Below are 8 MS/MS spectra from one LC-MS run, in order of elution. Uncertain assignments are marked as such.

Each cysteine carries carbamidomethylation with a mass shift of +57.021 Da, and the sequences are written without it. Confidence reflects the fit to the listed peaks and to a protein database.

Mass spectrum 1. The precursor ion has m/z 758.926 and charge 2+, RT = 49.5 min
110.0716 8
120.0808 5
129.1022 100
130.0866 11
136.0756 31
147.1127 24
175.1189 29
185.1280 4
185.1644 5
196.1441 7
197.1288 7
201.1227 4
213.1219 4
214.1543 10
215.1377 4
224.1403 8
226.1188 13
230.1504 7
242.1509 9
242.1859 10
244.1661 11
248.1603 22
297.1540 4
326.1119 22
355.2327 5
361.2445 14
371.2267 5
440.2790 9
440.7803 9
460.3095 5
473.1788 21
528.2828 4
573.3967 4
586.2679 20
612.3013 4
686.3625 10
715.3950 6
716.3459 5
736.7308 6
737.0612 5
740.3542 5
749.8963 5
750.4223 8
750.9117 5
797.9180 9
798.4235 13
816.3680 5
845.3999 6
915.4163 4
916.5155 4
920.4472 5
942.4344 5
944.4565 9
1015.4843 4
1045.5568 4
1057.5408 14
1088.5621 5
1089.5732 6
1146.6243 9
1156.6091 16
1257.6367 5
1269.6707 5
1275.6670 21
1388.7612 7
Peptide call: KIETEDEVLVITK, confident, 99%
From protein: Protein disulfide-isomerase (100121753, A0A7M7G6G1); Protein's organism: Nasonia vitripennis; Order taken from the database: T4-D6, E7-V8
Assignments:
- y1-H2O, 129.1022
- y1-NH3, 130.0866
- y1, 147.1127
- y2-H2O, 230.1504
- b2, 242.1859
- y2, 248.1603
- y3, 361.2445
- b3, 371.2267
- y4, 460.3095
- y5, 573.3967
- y12-NH3²⁺, 686.3625
- b6, 716.3459
- b8, 944.4565
- b9, 1057.5408
- y10, 1146.6243
- b10, 1156.6091
- y11, 1275.6670
- y12, 1388.7612

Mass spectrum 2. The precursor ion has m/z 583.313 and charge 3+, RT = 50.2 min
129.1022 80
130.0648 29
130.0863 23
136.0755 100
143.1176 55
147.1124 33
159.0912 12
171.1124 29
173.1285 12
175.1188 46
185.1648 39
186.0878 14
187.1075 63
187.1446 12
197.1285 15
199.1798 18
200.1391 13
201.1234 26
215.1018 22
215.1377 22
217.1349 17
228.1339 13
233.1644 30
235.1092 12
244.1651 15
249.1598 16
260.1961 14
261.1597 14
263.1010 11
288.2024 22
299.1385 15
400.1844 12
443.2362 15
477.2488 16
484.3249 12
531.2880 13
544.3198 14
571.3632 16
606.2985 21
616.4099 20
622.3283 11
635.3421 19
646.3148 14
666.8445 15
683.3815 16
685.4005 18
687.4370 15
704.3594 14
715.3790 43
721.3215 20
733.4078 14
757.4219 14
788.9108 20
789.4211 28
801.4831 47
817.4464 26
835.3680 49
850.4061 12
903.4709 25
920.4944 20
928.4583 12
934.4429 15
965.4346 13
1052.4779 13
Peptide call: AVFPNNEVLQNVM(ox)KK isolated at M+1, likely, 80% or something else, unlikely, 20%
Assignments:
- y1-H2O, 129.1022
- y1-NH3, 130.0863
- a2, 143.1176
- y1, 147.1124
- b2, 171.1124
- y4²⁺, 261.1597
- y5, 635.3421
- y11²⁺, 666.8445
- y12-CH4SO²⁺, 683.3815
- y12²⁺, 715.3790
- y13²⁺, 788.9108

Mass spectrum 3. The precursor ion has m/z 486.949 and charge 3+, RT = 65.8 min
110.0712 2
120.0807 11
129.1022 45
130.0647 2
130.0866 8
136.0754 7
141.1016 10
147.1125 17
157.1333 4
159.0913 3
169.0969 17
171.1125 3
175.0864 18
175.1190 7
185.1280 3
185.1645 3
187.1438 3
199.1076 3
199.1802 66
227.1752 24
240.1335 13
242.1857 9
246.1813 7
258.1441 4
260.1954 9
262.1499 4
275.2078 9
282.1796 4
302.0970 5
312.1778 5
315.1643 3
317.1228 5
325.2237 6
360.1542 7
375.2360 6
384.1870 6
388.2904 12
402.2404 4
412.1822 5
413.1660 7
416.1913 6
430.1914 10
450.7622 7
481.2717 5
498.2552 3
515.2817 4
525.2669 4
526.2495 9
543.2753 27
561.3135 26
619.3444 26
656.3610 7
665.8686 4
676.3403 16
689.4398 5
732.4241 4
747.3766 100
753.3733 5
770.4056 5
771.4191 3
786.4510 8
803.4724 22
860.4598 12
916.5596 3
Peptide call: KADDIINW(ox)VLKK, likely, 75% or something else, unlikely, 25%
Assignments:
- y1-H2O, 129.1022
- y1-NH3, 130.0866
- y1, 147.1125
- imm. W, 159.0913
- y2, 275.2078
- int(ADD), 302.0970
- b3, 315.1643
- y3, 388.2904
- y6²⁺, 402.2404
- b4-H2O, 412.1822
- b4-NH3, 413.1660
- int(NW(ox)V), 416.1913
- b4, 430.1914
- precursor-NH3³⁺, 481.2717
- a5, 515.2817
- b5-H2O, 525.2669
- b5-NH3, 526.2495
- b5, 543.2753
- b6, 656.3610
- y11²⁺, 665.8686
- y5, 689.4398
- b7-NH3, 753.3733
- b7, 770.4056
- y6-NH3, 786.4510
- y6, 803.4724
- y7, 916.5596

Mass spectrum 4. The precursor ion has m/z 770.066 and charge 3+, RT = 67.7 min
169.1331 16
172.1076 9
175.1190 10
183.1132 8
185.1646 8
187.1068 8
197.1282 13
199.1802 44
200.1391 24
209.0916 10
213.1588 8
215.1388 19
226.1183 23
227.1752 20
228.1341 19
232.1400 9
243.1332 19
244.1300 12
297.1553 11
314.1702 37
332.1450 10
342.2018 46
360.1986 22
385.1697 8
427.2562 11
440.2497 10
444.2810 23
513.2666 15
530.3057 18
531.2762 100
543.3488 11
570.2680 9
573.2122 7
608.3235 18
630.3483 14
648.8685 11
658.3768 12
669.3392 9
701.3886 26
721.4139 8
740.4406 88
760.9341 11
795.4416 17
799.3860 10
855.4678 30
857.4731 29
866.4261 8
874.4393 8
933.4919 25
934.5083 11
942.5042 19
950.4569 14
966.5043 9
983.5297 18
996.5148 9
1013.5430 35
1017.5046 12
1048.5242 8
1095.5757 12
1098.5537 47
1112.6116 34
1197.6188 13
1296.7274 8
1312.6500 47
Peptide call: NLSLVASSM(ox)LQVDPDIPQAHR isolated at M+1, likely, 75% or something else, unlikely, 25%
Assignments:
- y1, 175.1190
- a2, 200.1391
- b2, 228.1341
- b3-H2O, 297.1553
- y5, 608.3235
- y6, 721.4139
- y8, 933.4919
- y9, 1048.5242

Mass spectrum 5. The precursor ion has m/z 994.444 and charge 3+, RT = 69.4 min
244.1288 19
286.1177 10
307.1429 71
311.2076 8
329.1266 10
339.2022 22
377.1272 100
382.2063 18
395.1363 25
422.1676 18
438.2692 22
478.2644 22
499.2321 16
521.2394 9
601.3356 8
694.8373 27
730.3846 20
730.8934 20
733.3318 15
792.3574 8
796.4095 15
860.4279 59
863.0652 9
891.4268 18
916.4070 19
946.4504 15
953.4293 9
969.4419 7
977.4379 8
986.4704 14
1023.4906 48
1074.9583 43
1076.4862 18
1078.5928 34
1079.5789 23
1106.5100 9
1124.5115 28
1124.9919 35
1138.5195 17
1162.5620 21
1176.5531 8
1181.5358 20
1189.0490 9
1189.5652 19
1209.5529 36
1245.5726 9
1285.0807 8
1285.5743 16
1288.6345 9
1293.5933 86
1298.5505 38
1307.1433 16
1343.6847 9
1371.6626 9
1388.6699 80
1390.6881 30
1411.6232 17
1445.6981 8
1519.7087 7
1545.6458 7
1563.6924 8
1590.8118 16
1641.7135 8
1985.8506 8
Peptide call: FSCPAGLVYSEETQICDYPNKVDCK isolated at M+1, confident, 99%
From protein: Chitin-binding type-2 domain-containing protein (A0A7M7G9N8); Protein's organism: Nasonia vitripennis; Order taken from the database: F1-C3, P4-A5, G6-L7, S10-Q14, P19-K21, C24-K25
Assignments:
- y2, 307.1429
- int(CPA), 329.1266
- int(PAGL), 339.2022
- b3-H2O, 377.1272
- b3, 395.1363
- y3, 422.1676
- int(PAGLV), 438.2692
- y4, 521.2394
- int(PAGLVY), 601.3356
- b7, 733.3318
- y7, 860.4279
- y8, 1023.4906
- y17²⁺, 1074.9583
- y18²⁺, 1124.5115
- y9, 1138.5195
- y20²⁺, 1209.5529
- y22-NH3²⁺, 1285.0807
- y22-NH3²⁺ 13C, 1285.5743
- y22²⁺, 1293.5933
- y10, 1298.5505
- y11, 1411.6232
- y16, 1985.8506

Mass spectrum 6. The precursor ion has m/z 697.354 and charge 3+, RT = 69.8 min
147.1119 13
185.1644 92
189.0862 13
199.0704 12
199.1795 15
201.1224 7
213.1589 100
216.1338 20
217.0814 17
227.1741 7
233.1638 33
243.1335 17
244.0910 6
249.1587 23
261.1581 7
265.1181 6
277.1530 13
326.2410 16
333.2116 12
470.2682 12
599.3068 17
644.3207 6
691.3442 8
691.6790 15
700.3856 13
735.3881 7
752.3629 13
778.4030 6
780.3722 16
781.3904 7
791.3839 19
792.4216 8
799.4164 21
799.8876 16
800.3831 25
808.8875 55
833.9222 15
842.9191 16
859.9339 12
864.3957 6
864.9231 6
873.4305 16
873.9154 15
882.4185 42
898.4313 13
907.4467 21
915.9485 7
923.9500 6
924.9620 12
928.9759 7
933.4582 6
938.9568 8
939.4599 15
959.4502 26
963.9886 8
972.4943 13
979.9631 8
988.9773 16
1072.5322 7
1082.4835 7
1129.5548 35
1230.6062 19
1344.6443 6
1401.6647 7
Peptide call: IVIFGGTGNTGLCSLEHSVK isolated at M+1, probable, 90%
From protein: NAD(P)-binding domain-containing protein (100113525, A0A7M7G0W5); Protein's organism: Nasonia vitripennis; Order taken from the database: I1-V2, G6-T7, S14-L15, S18-V19
Assignments:
- y1, 147.1119
- a2, 185.1644
- int(SL), 201.1224
- b2, 213.1589
- int(IF-CO), 233.1638
- int(LE), 243.1335
- int(IF), 261.1581
- b3, 326.2410
- y3, 333.2116
- y4, 470.2682
- y5, 599.3068
- precursor-NH3³⁺, 691.3442
- precursor-NH3³⁺ 13C, 691.6790
- y15²⁺, 780.3722
- y7, 799.4164
- y16-H2O²⁺, 799.8876
- y16-H2O²⁺ 13C, 800.3831
- y16²⁺, 808.8875
- y17-NH3²⁺, 873.9154
- y17²⁺, 882.4185
- y18²⁺, 938.9568
- y18²⁺ 13C, 939.4599
- y8, 959.4502
- y19-NH3²⁺, 979.9631
- y9, 1072.5322
- y10, 1129.5548
- y11, 1230.6062
- y12, 1344.6443
- y13, 1401.6647

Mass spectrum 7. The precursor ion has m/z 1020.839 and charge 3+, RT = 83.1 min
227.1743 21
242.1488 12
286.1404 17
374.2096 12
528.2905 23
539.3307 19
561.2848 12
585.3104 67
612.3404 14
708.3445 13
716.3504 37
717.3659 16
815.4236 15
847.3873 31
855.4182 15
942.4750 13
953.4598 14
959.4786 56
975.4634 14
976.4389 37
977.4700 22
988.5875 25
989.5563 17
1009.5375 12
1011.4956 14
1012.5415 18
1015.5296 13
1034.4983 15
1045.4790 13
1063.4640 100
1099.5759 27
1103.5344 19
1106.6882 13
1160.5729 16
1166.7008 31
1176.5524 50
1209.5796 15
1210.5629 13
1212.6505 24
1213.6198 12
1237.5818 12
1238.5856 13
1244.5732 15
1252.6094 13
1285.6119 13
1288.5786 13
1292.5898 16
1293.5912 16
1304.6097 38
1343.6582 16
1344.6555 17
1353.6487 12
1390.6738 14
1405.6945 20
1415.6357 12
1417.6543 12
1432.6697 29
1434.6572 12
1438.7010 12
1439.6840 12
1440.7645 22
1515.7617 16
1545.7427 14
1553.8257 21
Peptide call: IIETQM(ox)KDGAGPSGLLQQISEMMGPQGAR isolated at M+1, confident, 99%
Order taken from the database: E3-D8, G9-A10, P12-S13, G14-L15, P25-R29
Assignments:
- b2, 227.1743
- int(LQ), 242.1488
- y5, 528.2905
- y6, 585.3104
- y7, 716.3504
- y8, 847.3873
- b18²⁺, 942.4750
- b8, 975.4634
- y9, 976.4389
- y21-NH3²⁺, 1034.4983
- y10, 1063.4640
- b10, 1103.5344
- b11, 1160.5729
- y11, 1176.5524
- y25-NH3²⁺, 1293.5912
- y12, 1304.6097
- y26-H2O²⁺, 1343.6582
- b13, 1344.6555
- y13-NH3, 1415.6357
- y13, 1432.6697
- b28-NH3²⁺, 1434.6572
- y14, 1545.7427

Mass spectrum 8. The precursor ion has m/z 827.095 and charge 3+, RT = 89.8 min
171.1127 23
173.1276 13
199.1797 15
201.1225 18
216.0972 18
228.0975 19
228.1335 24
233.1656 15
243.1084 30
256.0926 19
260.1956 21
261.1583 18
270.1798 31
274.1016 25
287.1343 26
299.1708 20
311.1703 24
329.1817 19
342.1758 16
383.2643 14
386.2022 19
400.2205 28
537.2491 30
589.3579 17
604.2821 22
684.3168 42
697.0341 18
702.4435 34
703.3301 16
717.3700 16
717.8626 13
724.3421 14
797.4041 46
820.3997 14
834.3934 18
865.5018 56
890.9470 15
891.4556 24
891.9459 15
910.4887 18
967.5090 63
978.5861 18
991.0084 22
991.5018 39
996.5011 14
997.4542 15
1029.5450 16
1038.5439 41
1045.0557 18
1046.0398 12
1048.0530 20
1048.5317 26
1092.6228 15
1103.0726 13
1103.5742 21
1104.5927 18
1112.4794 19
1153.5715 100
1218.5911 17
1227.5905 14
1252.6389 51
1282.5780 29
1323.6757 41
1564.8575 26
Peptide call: DGTFELNHPFDLNLYLDTILK isolated at M+1, probable, 90%
Order taken from the database: D1-T3, E5-H8, P9-L12, D17-I19, L20-K21
Assignments:
- b3-H2O, 256.0926
- y2, 260.1956
- b3, 274.1016
- y5, 589.3579
- y6, 702.4435
- y7, 865.5018
- y8, 978.5861
- y17²⁺, 1029.5450
- y9, 1092.6228
- y18²⁺, 1103.0726
- y18²⁺ 13C, 1103.5742
- y13, 1564.8575

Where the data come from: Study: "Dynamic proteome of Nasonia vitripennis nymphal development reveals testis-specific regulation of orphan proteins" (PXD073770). Sampled organism(s): Nasonia vitripennis. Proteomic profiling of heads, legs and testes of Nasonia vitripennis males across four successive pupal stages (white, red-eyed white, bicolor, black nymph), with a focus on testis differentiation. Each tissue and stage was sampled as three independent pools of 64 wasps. The peptides come from proteins digested with trypsin. Data acquired on Q Exactive HF.